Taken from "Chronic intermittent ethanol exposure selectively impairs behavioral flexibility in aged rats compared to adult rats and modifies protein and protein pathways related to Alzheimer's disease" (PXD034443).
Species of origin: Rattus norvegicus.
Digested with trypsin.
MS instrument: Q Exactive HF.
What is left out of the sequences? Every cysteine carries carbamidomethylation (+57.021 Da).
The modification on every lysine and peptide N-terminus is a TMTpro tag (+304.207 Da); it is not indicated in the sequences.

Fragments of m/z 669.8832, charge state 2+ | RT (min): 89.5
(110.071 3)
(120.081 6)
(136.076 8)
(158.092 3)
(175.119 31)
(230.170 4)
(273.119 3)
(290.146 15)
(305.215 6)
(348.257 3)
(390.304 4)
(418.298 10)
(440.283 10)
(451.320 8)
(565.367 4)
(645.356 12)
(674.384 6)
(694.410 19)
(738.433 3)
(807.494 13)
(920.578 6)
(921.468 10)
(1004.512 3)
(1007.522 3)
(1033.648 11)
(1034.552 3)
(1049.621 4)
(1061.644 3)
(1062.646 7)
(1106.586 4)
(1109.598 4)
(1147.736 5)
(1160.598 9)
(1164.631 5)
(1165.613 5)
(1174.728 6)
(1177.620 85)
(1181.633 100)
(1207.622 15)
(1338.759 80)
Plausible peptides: {"LFEILEDR": "99%"}
Mods: only the fixed ones
Molecular formula: C55[13C]7H100N12[15N]2O18
Precursor mass error: +0.2 ppm
Backbone bonds with an ion: 7 of 7
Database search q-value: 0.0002
Taxon: Rattus norvegicus
Residues whose order the peaks leave open: none
Peak assignments: immonium F 120.081; y1-NH3+ 158.092; y1+ 175.119; y2-NH3+ 273.119; y2+ 290.146; whole tag 305.215; a1+ 390.304; b1+ 418.298; b2+ 565.367; y5+ 645.356; b3+ 694.410; b4+ 807.494; b5+ 920.578; y7+ 921.468; b6+ 1049.621; precursor+ 1338.759